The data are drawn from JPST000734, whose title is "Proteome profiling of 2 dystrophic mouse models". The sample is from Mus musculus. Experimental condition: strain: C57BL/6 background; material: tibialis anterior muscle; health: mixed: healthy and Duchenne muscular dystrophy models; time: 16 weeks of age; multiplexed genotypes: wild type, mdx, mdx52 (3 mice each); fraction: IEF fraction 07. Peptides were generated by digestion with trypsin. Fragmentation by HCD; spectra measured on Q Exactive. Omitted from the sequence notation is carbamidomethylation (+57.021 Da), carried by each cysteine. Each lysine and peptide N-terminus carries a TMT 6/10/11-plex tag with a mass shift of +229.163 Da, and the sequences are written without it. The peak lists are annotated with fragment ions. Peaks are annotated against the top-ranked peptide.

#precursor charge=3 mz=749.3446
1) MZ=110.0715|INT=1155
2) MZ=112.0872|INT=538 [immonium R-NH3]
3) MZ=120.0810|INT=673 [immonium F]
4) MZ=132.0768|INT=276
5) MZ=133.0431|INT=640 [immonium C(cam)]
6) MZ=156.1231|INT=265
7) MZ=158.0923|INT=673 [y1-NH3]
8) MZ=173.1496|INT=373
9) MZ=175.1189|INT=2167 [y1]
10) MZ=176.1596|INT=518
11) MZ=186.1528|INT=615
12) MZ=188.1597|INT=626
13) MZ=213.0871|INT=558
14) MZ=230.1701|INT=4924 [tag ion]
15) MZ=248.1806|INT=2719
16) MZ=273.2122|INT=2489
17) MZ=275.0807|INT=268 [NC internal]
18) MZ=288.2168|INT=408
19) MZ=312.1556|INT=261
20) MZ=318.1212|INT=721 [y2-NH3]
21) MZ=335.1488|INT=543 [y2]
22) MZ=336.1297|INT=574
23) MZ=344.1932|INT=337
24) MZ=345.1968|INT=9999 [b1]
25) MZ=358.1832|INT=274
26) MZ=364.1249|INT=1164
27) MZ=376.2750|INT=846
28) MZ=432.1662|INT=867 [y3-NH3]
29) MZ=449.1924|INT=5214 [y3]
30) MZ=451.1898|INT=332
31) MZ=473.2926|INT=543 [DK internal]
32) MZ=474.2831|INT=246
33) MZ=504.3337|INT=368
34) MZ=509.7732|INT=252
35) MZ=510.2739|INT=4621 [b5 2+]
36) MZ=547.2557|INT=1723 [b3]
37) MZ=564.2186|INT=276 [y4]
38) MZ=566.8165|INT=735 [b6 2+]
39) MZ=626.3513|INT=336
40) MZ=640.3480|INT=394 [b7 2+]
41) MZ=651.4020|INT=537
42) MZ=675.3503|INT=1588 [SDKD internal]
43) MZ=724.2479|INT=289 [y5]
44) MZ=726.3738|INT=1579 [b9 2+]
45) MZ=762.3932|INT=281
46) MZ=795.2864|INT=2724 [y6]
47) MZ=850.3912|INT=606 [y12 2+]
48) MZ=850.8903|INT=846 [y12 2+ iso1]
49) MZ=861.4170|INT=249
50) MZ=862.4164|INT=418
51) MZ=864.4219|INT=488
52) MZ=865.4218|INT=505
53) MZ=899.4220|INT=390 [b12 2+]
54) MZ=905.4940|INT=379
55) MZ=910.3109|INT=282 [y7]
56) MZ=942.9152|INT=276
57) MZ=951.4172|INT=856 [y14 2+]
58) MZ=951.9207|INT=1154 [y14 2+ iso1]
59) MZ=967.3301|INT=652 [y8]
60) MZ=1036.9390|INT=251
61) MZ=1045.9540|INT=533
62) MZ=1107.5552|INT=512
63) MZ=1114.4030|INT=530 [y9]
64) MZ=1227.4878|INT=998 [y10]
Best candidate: N(deam)SDKDIFGDACDNCR (prob. 99%)
Mods: deamidation on N1
Monoisotopic mass: 2245.0145 Da
Share of listed intensity explained: 71%
Bonds covered: 12 of 14
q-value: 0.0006
Protein: Thrombospondin-4 (Thbs4, Q9Z1T2)
Location: 535-549
Taxon: Mus musculus
Neutral mass: 2245.012 Da
Stretches of unproven order: S2-D3, K4-D5